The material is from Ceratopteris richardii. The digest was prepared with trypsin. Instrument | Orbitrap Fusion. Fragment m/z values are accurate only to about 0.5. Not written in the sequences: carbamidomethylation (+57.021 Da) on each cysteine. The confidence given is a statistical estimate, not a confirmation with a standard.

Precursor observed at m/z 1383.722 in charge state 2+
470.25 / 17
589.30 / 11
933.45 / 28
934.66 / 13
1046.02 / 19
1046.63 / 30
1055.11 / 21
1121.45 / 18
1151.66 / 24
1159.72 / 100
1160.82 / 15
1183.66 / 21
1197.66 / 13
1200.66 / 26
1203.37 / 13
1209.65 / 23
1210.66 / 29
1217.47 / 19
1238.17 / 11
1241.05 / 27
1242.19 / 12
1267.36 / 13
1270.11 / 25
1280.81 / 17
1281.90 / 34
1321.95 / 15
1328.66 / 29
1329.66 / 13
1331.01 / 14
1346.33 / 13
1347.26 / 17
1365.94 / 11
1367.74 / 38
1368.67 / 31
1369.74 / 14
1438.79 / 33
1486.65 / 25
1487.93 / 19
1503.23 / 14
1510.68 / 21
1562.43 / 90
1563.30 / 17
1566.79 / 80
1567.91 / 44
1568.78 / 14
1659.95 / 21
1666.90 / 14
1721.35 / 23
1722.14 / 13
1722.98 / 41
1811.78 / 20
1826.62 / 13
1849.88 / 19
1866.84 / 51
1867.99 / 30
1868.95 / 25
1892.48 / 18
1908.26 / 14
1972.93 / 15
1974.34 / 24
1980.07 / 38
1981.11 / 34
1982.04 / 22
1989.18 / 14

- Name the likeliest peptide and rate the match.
  DLGYPIQLGSGVGAASAYLM[Oxidation]QSTPLIK - 0.99

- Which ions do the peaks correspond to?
  * 470.25 = y4+
* 933.45 = y8+
* 1046.63 = y9+
* 1209.65 = y10+
* 1280.81 = y11+
* 1367.74 = y12+
* 1438.79 = y13+
* 1566.79 = y15+
* 1722.98 = y17+
* 1866.84 = y19+
* 1980.07 = y20+
* 1159.72 = y23++
* 1200.66 = b12+
* 1328.66 = b14+
* 1486.65 = b16+
* 1183.66 = b12-NH3+
* 1329.66 = b14+ isotope
* 1368.67 = y12+ isotope
* 1567.91 = y15+ isotope
* 1867.99 = y19+ isotope
* 1981.11 = y20+ isotope